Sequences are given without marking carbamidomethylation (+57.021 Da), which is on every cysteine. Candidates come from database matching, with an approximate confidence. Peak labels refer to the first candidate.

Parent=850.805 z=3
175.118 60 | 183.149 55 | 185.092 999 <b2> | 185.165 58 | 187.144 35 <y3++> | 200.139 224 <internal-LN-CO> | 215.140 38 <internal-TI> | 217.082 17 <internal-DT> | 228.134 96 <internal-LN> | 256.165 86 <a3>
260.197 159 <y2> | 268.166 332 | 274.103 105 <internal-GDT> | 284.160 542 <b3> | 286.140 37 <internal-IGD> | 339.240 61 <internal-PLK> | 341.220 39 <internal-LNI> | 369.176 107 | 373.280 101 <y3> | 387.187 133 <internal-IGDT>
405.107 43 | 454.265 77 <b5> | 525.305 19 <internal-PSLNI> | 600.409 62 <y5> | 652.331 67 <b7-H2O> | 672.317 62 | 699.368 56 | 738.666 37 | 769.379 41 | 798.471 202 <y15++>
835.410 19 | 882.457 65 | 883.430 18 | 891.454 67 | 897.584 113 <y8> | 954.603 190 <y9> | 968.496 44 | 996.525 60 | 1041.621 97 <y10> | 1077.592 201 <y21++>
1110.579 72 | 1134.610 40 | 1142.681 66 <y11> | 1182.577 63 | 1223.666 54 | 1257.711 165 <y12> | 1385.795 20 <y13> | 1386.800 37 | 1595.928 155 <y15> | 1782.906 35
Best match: [Acetyl]-AAVIGDTIGDPLKDTSGPSLNILIK (fairly high)
PTMs: acetylation on the N-terminus
Molecular formula: C113H192N28O38
Theoretical neutral mass: 2549.3952 Da
Bond coverage: 14 of 24
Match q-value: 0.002
Stretches of unproven order: A1-A2, D6-D10, P11-L12, P18-L20, N21-I22, I24-K25

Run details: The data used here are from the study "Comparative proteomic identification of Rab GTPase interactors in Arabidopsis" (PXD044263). Species sampled: Arabidopsis thaliana. Sample conditions: strain: Col-0; material: roots; treatment: naphthyl acetic acid; dose: 5 µM; time: 3 days after treatment (17 days growth); medium: 0.3x Murashige and Skoog, 1% sucrose, liquid; extract: anti-GFP co-immunoprecipitation of crosslinked microsomes. Digestion enzyme: trypsin. Mass spectrometer used: Q Exactive.